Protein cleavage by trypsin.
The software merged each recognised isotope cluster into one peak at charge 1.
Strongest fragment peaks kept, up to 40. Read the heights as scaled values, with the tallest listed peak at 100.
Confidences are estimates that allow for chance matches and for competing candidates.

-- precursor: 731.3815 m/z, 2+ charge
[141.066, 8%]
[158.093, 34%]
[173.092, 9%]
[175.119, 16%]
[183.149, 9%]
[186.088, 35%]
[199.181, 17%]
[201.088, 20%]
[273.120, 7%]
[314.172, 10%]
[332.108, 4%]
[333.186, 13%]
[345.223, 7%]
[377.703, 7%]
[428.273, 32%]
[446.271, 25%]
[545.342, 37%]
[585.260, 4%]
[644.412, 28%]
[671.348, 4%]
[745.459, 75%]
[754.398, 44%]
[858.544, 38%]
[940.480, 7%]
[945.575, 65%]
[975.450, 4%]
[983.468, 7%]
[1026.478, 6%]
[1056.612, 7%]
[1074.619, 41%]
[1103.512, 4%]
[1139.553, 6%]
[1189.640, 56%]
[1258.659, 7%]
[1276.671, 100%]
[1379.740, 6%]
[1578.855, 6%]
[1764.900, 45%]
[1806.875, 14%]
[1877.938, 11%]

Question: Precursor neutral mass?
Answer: 1460.748 Da, which is the difference m/z − 1.00728 multiplied by 2.

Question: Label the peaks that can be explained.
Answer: y(1) (175.12); y(3) (333.19); y(4) (446.27); y(5) (545.34); y(6) (644.41); y(7) (745.46); y(8) (858.54); y(9) (945.58); y(10) (1074.62); y(11) (1189.64); y(12) (1276.67); b(2) (186.09); b(3) (273.12); y(10)-H2O (1056.61); y(12)-H2O (1258.66); a(2) (158.09); internal SDE (332.11)

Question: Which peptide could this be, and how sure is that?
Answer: NASDESLTVVLTGR, near certain, 99%

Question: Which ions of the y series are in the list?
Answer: y1, y3, y4, y5, y6, y7, y8, y9, y10, y11 and y12.

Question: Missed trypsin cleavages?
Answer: No missed sites.